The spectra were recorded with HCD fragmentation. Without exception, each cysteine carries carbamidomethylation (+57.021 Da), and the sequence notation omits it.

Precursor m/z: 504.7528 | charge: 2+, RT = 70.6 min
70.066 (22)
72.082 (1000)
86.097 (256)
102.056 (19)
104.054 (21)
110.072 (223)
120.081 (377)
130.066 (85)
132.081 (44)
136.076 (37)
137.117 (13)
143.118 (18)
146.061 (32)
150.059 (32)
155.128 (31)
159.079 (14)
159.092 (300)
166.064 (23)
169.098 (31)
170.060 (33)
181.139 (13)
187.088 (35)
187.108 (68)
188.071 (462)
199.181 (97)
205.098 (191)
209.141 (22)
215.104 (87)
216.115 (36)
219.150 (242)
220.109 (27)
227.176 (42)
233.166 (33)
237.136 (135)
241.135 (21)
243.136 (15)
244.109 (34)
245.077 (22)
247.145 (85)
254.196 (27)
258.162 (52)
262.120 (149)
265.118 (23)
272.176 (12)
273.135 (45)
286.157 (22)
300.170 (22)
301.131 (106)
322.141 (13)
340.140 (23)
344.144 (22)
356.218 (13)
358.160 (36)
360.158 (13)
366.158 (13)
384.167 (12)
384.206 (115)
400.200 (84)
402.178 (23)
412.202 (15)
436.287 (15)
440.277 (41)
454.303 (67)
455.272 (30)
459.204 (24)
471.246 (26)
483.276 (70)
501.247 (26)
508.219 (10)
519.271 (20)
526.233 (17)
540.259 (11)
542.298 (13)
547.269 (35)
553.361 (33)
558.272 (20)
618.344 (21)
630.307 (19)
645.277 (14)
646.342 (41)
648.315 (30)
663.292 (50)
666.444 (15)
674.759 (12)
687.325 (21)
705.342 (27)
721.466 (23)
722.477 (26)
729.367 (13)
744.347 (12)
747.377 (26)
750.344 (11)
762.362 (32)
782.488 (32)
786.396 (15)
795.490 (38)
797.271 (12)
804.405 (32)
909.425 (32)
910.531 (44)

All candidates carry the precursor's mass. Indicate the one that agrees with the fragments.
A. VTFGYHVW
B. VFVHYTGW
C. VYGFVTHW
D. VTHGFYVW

Pick B, VFVHYTGW.

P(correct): 0.99
Fragment matches: 72.082: imm(V); 120.081: imm(F); 159.092: imm(W); 219.150: a2; 110.072: imm(H); 205.098: y1; 262.120: y2; 237.136: VH internal; 384.206: FVH internal; 301.131: HY internal; 247.145: b2; 400.200: VHY internal; 483.276: b4; 663.292: y5; 273.135: HY-CO internal; 646.342: b5; 136.076: imm(Y); 547.269: FVHY internal; 187.088: y1-H2O; 244.109: y2-H2O; 804.405: b7; 762.362: y6; 909.425: y7; 747.377: b6; 501.247: VHYT internal; 459.204: HYTG internal; 265.118: YT internal; 402.178: HYT internal; 209.141: VH-CO internal; 618.344: a5; 526.233: y4; 786.396: b7-H2O; 159.079: TG internal; 645.277: y5-H2O; 729.367: b6-H2O; 322.141: YTG internal; 384.167: HYT-H2O internal; 744.347: y6-H2O; 508.219: y4-H2O